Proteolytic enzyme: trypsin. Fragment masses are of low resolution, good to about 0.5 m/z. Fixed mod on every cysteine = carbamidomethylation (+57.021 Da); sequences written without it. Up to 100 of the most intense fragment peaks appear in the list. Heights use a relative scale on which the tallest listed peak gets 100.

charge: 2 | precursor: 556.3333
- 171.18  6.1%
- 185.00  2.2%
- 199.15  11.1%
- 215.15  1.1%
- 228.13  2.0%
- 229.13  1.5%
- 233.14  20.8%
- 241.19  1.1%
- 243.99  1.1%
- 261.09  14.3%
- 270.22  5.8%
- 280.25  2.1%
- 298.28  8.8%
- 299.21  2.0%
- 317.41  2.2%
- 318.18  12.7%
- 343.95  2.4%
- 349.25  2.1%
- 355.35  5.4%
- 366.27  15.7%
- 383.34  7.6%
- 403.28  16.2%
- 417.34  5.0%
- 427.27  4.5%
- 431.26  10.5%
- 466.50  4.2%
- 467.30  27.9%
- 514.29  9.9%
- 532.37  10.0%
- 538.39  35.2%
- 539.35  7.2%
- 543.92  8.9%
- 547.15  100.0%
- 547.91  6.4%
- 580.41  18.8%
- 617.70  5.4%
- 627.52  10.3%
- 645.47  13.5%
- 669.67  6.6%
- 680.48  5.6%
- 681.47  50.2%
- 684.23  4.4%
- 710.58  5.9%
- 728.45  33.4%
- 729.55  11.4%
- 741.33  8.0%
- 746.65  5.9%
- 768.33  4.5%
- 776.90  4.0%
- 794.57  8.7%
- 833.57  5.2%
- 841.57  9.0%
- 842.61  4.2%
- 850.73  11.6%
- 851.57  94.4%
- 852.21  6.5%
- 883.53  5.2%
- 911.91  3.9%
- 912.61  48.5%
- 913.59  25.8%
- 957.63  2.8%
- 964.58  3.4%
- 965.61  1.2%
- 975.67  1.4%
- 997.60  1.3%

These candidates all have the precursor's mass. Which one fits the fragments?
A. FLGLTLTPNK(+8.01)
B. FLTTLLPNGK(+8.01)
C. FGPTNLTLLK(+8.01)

A. Matched b and y ion counts: 14 for A, 4 for B and 5 for C.

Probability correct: 0.99
Matched peaks: 366.27 y3; 467.30 y4; 580.41 y5; 681.47 y6; 794.57 y7; 851.57 y8; 964.58 y9; 261.09 b2; 318.18 b3; 431.26 b4; 532.37 b5; 645.47 b6; 957.63 b9; 349.25 y3-NH3; 833.57 y8-H2O; 514.29 b5-H2O; 627.52 b6-H2O; 728.45 b7-H2O; 233.14 a2; 403.28 a4; 547.15 precursor-H2O^2+; 729.55 b7-H2O iso1; 965.61 y9 iso1